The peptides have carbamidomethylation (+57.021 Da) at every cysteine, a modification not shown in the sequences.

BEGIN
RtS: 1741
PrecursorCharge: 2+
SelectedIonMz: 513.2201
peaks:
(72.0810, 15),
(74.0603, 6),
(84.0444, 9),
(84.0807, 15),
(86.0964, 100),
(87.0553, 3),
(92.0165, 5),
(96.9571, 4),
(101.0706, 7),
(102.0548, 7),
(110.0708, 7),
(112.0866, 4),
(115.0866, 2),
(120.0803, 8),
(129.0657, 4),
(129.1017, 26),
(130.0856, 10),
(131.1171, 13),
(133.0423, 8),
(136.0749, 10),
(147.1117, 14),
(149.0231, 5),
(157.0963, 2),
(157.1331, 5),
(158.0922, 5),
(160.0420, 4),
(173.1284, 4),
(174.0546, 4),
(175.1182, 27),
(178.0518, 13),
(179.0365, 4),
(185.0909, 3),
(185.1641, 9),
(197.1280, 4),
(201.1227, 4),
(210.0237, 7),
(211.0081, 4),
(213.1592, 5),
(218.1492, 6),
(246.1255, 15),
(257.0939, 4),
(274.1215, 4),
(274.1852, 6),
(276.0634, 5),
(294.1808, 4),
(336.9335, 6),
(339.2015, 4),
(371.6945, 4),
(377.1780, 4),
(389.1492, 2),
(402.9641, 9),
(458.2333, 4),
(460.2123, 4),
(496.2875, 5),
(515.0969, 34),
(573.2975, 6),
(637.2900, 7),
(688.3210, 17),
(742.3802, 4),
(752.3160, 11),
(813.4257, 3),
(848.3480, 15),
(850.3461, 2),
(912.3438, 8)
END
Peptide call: ICDLM[Oxidation]SDR (very high, 99%)
Modifications: oxidation on M5
Elemental formula: C39H68N12O16S2
Share of listed intensity explained: 41%
Bond coverage: 5 of 7
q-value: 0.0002
Matched peaks: Imm-L/I = 86.0964; y1 = 175.1182; y6-CH4SO = 688.3210; y7-CH4SO = 848.3480; a2 = 246.1255; y6 = 752.3160; Imm-C(cam) = 133.0423; y7 = 912.3438; y5 = 637.2900; y5-CH4SO = 573.2975; y1-NH3 = 158.0922; b2 = 274.1215; y3 = 377.1780; y4-CH4SO = 460.2123; Imm-R-NH3 = 112.0866; b3 = 389.1492

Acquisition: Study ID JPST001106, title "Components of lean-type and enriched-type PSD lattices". The study purifies postsynaptic density lattices from rat forebrain synaptic plasma membranes using different octylglucoside detergent concentrations, giving enriched-type and lean-type preparations. Shotgun proteomics of detergent-soluble and insoluble fractions identifies a minimum essential cytoskeleton, tubulin-based, and associated non-essential proteins. Synaptic plasma membrane treated with octylglucoside; chloroform/methanol precipitation; MPEX PTS-soluble and insoluble fractions; reduction, alkylation, trypsin digestion; C18 cleanup; Easy nLC1000 with Q Exactive Plus; Mascot search against rat SwissProt. The digesting enzyme was trypsin. MS/MS fragmentation: HCD.